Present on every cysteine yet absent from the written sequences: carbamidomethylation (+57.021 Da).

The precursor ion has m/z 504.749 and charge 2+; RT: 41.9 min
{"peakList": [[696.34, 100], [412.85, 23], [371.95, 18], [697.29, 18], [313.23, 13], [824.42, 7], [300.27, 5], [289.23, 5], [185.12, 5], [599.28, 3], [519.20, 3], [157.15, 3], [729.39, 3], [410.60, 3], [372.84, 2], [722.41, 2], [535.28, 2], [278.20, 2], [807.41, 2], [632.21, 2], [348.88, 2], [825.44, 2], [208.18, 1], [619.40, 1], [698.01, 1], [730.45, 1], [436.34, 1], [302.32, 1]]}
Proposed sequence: ALQPYM(ox)GGR
Confidence in the match: almost certain
Molecular formula: C43H69N13O13S
Calculated monoisotopic mass: 1007.4859 Da
Explained intensity: 78%
Bonds covered: 4 of 8
Organism: Bdellovibrio bacteriovorus
Residues the ladder does not order: A1-L2, Y5-M6, G7-R9
Matched peaks:
y3: 289.23
y5: 599.28
y5++: 300.27
y6: 696.34
y7: 824.42
y7++: 412.85
b2: 185.12
b3: 313.23
y6 isotope: 697.29
y7 isotope: 825.44

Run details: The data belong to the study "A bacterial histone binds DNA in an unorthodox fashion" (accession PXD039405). Experimental condition: organism: Bdellovibrio bacteriovorus; material: cells; extract: sucrose gradient top fraction (soluble cytosolic proteins); method: LTQ Orbitrap Velos, CID, 120 min stepped gradient. Protein digestion was performed with trypsin. The spectra were recorded with CID fragmentation. Low-resolution MS/MS; allow 0.5 m/z on fragment masses.